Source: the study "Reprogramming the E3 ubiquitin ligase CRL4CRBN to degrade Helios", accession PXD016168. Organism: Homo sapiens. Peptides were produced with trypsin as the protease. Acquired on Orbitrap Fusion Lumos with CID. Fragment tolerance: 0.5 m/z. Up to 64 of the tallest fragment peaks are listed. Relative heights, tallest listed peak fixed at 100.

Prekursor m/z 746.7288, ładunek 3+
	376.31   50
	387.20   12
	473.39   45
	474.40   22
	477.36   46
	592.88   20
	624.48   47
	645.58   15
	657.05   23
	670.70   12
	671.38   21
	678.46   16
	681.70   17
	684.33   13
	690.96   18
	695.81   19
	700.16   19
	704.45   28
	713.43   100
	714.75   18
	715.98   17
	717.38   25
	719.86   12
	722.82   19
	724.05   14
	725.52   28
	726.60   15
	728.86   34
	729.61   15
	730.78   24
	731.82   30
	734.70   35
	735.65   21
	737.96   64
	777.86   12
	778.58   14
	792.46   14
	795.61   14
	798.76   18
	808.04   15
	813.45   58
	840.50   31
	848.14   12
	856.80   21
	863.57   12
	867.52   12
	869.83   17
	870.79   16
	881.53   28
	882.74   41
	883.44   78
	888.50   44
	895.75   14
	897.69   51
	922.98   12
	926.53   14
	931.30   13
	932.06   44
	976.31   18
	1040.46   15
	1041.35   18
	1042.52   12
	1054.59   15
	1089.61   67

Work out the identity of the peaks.
376.31 y1, 477.36 y2, 624.48 y3, 840.50 y5, 592.88 y9++, 657.05 y10++, 713.43 y11++, 897.69 y15++, 813.45 b8, 926.53 b9, 1054.59 b10, 808.04 b16++, 881.53 b17++, 932.06 b18++, 734.70 b15-H2O++

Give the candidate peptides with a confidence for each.
ESDLPSAILQTSGVSEFTK[TMT6plex]
Estimated confidence: 99%
Not ruled out: -

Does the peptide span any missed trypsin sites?
No missed sites.

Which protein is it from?
Cell division cycle 5-like protein (CDC5L, Q99459), residues 272 to 290.

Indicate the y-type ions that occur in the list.
y1, y2, y3, y5, y9, y10, y11 and y15.

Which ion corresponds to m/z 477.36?
The ion at m/z 477.36 is y2, corresponding to the last 2 residues (TK), charge 1+.